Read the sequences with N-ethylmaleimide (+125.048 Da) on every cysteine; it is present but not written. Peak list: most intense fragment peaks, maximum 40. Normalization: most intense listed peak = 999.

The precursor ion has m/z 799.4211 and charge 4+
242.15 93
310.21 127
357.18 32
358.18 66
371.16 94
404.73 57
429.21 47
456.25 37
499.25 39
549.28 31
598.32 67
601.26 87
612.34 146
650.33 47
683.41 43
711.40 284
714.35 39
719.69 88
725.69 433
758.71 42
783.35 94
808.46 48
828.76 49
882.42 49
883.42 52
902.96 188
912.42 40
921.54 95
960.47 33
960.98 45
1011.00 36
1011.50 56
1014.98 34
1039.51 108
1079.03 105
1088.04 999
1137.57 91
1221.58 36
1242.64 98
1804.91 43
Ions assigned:
650.33 → y4+
1221.58 → y9+
1804.91 → y15+
902.96 → y15++
960.47 → y16++ +D
1011.00 → y17++ +T
1039.51 → y18++ +G
1088.04 → y19++ +P
725.69 → y19+++
1137.57 → y20++ +V
758.71 → y20+++
1242.64 → y22++ +PI
828.76 → y22+++
242.15 → b3+ +VAA
612.34 → b7+
711.40 → b8+ +V
808.46 → b9+ +P
921.54 → b10+ +I
1079.03 → y19-H2O++
683.41 → a8+
310.21 → internal VPI
357.18 → internal EAGV
371.16 → internal PGTD
960.98 → y16++ M+1
1011.50 → y17++ M+1
Shortlist:
1. VAAIEAGVPIVPGTDGPVTTKEEALEFCKK (confidence 90%)
Modifications: only the fixed ones
Explained intensity: 80%
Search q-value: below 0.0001
Measured neutral mass: 3193.655 Da

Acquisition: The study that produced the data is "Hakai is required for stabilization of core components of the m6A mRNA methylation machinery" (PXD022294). This one is from Drosophila melanogaster. Sample conditions: strain: S2R+; material: cells; genotype: control knockdown (lacZ dsRNA). Proteins were digested with trypsin. Instrument used: Q Exactive Plus. Fragmentation used: HCD.